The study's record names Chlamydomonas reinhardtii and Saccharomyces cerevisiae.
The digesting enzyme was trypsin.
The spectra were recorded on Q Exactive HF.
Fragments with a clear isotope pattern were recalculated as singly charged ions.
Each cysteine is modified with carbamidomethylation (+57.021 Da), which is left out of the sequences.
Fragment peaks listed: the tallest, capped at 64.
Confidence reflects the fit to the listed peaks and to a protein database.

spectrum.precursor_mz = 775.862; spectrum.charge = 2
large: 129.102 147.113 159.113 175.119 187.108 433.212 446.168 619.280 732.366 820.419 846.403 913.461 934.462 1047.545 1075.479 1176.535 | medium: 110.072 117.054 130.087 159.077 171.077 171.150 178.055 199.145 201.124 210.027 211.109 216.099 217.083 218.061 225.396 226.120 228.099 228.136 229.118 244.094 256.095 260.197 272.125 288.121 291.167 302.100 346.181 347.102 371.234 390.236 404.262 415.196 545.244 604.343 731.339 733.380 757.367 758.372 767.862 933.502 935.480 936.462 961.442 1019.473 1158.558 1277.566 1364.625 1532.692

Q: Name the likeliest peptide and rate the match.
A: SVSTTNDNIGESGNR (fairly confident, 90%)

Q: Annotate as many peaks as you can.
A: 159.113 = a2, 175.119 = y1, 187.108 = b2, 346.181 = y3, 415.196 = y8-NH3 2+, 433.212 = y4, 619.280 = y6, 732.366 = y7, 846.403 = y8, 961.442 = y9, 1075.479 = y10, 1176.535 = y11, 1277.566 = y12, 1364.625 = y13

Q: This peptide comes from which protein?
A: Bromodomain-containing factor 2 (BDF2, Q07442, Saccharomyces cerevisiae), residues 271 to 285.